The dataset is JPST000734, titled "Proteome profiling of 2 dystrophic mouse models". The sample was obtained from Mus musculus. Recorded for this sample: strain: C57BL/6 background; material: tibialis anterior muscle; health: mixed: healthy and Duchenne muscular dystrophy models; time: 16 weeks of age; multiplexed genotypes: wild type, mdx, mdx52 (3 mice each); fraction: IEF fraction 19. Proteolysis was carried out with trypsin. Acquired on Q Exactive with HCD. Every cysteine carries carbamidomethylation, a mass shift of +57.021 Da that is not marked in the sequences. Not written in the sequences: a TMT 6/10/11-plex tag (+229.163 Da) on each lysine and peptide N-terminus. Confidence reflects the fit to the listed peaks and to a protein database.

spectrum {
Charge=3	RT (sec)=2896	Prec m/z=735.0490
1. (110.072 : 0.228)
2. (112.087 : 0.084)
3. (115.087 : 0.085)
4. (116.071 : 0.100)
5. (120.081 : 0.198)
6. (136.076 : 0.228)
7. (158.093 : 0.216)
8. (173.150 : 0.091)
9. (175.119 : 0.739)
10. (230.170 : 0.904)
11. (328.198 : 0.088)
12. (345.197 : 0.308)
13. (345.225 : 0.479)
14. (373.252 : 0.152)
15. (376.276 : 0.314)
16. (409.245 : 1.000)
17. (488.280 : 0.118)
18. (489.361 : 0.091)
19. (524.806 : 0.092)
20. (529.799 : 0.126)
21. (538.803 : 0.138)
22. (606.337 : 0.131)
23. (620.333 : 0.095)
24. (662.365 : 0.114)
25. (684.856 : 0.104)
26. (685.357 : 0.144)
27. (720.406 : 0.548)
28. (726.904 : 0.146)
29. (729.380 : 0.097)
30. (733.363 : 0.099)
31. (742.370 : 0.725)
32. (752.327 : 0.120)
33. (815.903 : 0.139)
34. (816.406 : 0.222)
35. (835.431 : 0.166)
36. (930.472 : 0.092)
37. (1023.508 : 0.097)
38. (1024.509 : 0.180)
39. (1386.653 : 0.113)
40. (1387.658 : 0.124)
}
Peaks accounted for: Imm-R-NH3 112.087 | Imm-F 120.081 | Imm-Y 136.076 | y1-NH3 158.093 | y1 175.119 | cleaved tag 230.170 | y3-NH3 328.198 | b1 345.197 | y3 345.225 | b3²⁺ 409.245 | b5²⁺ 488.280 | b6-H2O²⁺ 529.799 | b6²⁺ 538.803 | b7²⁺ 620.333 | b8²⁺ 684.856 | b8²⁺ 13C 685.357 | y6 720.406 | b9-H2O²⁺ 733.363 | b9²⁺ 742.370 | b10²⁺ 815.903 | b10²⁺ 13C 816.406 | y7 835.431 | y12 1386.653 | y12 13C 1387.658
Assignment: N(+0.98)KDTGTYEDFVEGLR
Probability correct: 99%
Other candidates: n/a
Bonds covered: 10 of 14
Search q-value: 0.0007
Protein: Myosin light chain 3 (Myl3, P09542)
Protein positions: 133-147
Protein's organism: Mus musculus
Observed mass: 2202.125 Da
Stretches of unproven order: K2-D3, T4-G5, V11-E12, G13-L14